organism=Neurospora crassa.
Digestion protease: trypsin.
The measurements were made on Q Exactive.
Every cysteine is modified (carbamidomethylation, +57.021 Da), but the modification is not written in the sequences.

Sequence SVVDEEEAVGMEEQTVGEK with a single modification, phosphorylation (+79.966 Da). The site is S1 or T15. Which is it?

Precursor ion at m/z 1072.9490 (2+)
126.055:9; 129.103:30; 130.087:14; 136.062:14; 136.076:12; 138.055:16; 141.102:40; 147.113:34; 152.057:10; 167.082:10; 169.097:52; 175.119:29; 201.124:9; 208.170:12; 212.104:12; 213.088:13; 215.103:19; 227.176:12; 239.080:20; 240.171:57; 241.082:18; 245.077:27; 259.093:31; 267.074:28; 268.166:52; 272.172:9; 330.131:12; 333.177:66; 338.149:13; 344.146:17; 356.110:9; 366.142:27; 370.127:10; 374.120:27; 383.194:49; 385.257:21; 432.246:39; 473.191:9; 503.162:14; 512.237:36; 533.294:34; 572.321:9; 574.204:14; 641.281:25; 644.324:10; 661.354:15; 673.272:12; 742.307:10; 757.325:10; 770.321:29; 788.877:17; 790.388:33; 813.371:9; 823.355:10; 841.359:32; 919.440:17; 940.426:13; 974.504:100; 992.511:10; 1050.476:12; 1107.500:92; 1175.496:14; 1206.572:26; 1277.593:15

The modification is located at S1, i.e. S(ph)VVDEEEAVGMEEQTVGEK. S1 fits y5 at 533.294, y7 at 790.388 and y10 at 1107.500; the alternative, T15, fails to.

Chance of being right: 99%
Peaks accounted for:
ion	m/z
y1	147.113
y3	333.177
y4	432.246
y5	533.294
y6	661.354
y7	790.388
y8	919.440
y9	1050.476
y10	1107.500
y11	1206.572
y12	1277.593
b2	267.074
b3	366.142
y1-18	129.103
y1-17	130.087
y6-17	644.324
b2-98	169.097
b3-98	268.166
b4-98	383.194
b5-98	512.237
b6-98	641.281
b7-98	770.321
b8-98	841.359
b9-98	940.426
a2	239.080
a3	338.149
TV internal	201.124
VD internal	215.103
EE-18 internal	241.082
DE internal	245.077
EE internal	259.093
EEA internal	330.131
VDE internal	344.146
DEE-18 internal	356.110
DEE internal	374.120
VDEE internal	473.191
DEEE internal	503.162